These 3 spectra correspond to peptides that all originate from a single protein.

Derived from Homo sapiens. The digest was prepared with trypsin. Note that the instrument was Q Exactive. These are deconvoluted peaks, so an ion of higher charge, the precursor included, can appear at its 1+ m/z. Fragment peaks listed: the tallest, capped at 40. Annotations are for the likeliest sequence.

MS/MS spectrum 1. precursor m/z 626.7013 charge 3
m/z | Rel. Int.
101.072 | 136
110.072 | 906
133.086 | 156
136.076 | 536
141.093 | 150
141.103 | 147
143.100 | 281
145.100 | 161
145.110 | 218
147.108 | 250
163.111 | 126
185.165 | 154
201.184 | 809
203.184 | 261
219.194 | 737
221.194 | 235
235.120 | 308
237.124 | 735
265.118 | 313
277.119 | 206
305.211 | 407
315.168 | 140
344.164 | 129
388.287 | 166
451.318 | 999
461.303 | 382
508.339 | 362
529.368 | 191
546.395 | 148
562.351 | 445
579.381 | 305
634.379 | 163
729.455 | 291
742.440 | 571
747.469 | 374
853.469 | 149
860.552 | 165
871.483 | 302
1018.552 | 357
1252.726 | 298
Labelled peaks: {"y(1)": 451.318, "y(2)": 579.381, "y(3)": 742.440, "y(4)": 871.483, "y(5)": 1018.552, "b(2)": 546.395, "b(4)": 747.469, "b(5)": 860.552, "y(2)-NH3": 562.351, "y(4)-H2O": 853.469, "b(2)-NH3": 529.368, "b(4)-H2O": 729.455, "internal NSL": 315.168, "internal K[iTRAQ8plex]NS": 634.379, "imm(Q)": 101.072, "imm(Y)": 136.076, "intact tag": 305.211}
Candidates: {"LK[iTRAQ8plex]NSLFEYQK[iTRAQ8plex]": "near certain"}

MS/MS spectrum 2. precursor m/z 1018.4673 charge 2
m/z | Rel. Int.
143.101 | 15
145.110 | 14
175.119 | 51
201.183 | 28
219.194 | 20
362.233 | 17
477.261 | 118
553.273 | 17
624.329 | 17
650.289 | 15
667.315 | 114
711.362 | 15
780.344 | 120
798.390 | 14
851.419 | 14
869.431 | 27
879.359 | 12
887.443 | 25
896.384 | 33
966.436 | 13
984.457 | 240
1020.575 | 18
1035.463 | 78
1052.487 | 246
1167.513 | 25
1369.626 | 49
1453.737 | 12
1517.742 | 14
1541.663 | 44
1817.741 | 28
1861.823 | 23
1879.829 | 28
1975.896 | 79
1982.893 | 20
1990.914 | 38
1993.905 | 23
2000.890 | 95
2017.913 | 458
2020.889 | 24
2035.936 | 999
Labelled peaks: {"y(1)": 175.119, "y(4)": 553.273, "y(5)": 667.315, "y(8)": 1052.487, "y(9)": 1167.513, "y(13)²⁺": 780.344, "b(1)": 362.233, "b(2)": 477.261, "b(3)": 624.329, "b(4)": 711.362, "b(5)": 798.390, "b(6)": 869.431, "b(7)": 984.457, "b(10)": 1369.626, "b(14)": 1861.823, "y(5)-NH3": 650.289, "y(8)-NH3": 1035.463, "y(13)-H2O": 1541.663, "b(6)-H2O": 851.419, "parent": 2035.936}
Candidates: {"[iTRAQ8plex]-GDFSSAN[Deamidated]NRDNTYNR": "near certain"}

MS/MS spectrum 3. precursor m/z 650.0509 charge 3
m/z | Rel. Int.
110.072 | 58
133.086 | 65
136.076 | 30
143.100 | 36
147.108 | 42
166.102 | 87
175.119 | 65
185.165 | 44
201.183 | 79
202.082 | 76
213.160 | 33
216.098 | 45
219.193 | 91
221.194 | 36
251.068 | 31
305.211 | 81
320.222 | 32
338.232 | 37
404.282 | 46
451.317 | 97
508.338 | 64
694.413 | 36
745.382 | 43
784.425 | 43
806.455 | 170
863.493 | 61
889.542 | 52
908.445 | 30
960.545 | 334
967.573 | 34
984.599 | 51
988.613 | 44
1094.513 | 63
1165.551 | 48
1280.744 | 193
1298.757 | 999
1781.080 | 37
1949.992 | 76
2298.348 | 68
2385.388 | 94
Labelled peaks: {"y(1)": 451.317, "y(4)": 863.493, "y(5)": 960.545, "b(2)": 216.098, "b(5)": 889.542, "b(6)": 988.613, "intact tag": 305.211}
Candidates: {"SQLQK[iTRAQ8plex]VPPEWK[iTRAQ8plex]": "near certain"}

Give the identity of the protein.
Fibrinogen alpha chain (FGA, P02671).

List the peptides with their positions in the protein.
LKNSLFEYQK (88-97), GDFSSANNRDNTYNR (115-129), SQLQKVPPEWK (239-249).

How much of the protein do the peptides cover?
Coverage = 36/866 residues = 4%.